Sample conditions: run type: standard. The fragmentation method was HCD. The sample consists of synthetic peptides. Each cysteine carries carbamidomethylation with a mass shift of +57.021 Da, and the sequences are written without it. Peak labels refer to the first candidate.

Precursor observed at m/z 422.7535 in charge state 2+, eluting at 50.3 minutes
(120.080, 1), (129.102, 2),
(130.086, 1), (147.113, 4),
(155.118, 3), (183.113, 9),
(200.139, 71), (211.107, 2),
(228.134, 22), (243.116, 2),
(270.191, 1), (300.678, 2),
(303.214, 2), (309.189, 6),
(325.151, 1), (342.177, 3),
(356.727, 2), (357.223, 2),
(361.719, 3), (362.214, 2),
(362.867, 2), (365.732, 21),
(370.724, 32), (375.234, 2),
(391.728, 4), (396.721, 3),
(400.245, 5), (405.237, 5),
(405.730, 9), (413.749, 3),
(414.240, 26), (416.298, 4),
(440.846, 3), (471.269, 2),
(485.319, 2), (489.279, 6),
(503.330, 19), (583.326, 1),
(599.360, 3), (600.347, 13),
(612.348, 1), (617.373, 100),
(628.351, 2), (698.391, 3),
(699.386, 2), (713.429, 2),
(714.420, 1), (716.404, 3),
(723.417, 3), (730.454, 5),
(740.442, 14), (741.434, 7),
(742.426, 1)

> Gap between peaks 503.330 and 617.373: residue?
A difference of 114.043 is observed; it matches asparagine (N), residue mass 114.043.

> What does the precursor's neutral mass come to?
Subtract 1.00728 from the m/z and multiply the result by 2: 843.492 Da.

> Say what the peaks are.
129.102: y_1-H2O
130.086: y_1-NH3
147.113: y_1
200.139: a_2
211.107: b_2-NH3
228.134: b_2
270.191: internal-LR
300.678: y_5-NH3(2+)
303.214: y_2
309.189: y_5(2+)
325.151: b_3-NH3
342.177: b_3
356.727: y_6-H2O(2+)
357.223: y_6-NH3(2+)
365.732: y_6(2+)
413.749: precursor-H2O(2+)
414.240: precursor-NH3(2+)
416.298: y_3
471.269: internal-NSLR
485.319: y_4-H2O
503.330: y_4
599.360: y_5-H2O
600.347: y_5-NH3
617.373: y_5
698.391: b_6
713.429: y_6-NH3
730.454: y_6

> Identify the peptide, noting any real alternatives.
NLNSLRK
Estimated probability: 0.99

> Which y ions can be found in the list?
y1, y2, y3, y4, y5 and y6.